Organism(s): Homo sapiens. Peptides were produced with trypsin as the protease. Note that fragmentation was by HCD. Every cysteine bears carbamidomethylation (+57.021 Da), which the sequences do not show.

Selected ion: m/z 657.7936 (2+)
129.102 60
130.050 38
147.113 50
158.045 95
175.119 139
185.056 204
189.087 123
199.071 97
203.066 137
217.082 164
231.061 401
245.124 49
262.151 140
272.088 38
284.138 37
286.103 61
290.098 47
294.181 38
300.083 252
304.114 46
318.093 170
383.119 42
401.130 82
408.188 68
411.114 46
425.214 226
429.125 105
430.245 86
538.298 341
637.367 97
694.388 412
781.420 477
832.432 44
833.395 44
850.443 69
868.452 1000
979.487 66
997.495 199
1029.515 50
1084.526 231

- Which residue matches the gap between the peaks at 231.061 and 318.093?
  The gap is 87.032, which matches serine (S), residue mass 87.032.

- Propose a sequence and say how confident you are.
  1. N[+0.9840]DSESSGVLYSR (99%)

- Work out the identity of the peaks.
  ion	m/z
y(1)	175.12
internal SE-CO	189.09
internal SE-H2O	199.07
a(2)	203.07
internal SE	217.08
b(2)	231.06
y(2)-NH3	245.12
y(2)	262.15
internal SES-H2O	286.10
a(3)	290.10
b(3)-H2O	300.08
internal SES	304.11
b(3)	318.09
y(3)-NH3	408.19
y(3)	425.21
b(4)-H2O	429.13
y(4)	538.30
y(5)	637.37
y(6)	694.39
y(7)	781.42
y(8)-H2O	850.44
y(8)	868.45
y(9)-H2O	979.49
y(9)	997.50
y(10)	1084.53

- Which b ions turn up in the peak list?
  b2 and b3.

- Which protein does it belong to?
  Cytokine receptor-like factor 3 (CRLF3, Q8IUI8), residues 296 to 307.